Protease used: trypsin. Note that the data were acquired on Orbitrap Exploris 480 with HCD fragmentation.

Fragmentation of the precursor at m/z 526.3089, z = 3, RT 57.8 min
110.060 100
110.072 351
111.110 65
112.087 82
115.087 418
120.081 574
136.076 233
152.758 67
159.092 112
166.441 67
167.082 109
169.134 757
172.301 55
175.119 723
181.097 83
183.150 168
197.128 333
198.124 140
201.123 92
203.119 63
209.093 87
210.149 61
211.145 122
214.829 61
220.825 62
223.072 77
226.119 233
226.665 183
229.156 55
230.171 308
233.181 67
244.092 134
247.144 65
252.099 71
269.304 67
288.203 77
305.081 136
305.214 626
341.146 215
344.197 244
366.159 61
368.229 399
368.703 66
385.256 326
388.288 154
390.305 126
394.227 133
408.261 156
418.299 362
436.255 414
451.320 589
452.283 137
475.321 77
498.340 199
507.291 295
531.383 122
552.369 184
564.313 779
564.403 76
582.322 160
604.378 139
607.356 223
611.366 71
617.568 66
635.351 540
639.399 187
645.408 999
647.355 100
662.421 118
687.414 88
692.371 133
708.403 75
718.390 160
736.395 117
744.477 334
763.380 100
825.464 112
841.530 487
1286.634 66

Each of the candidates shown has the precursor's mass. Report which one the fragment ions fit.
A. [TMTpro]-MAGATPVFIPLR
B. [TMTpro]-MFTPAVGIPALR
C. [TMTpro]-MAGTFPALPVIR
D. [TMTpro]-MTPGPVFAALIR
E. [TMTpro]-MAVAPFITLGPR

Choice A ([TMTpro]-MAGATPVFIPLR). Per candidate, the matched b and y ions number 12 for A, 3 for B, 5 for C, 3 for D and 3 for E.

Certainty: 0.99
Identified fragments:
ion	m/z
y1	175.119
y2	288.203
y3	385.256
y4	498.340
y5	645.408
y6	744.477
y7	841.530
b1	436.255
b2	507.291
b3	564.313
b4	635.351
b5	736.395
y3-NH3	368.229
b5-H2O	718.390
a1	408.261
a4	607.356
a5	708.403
internal-PVF	344.197
Imm-R-NH3	112.087
Imm-F	120.081
cleaved tag	305.214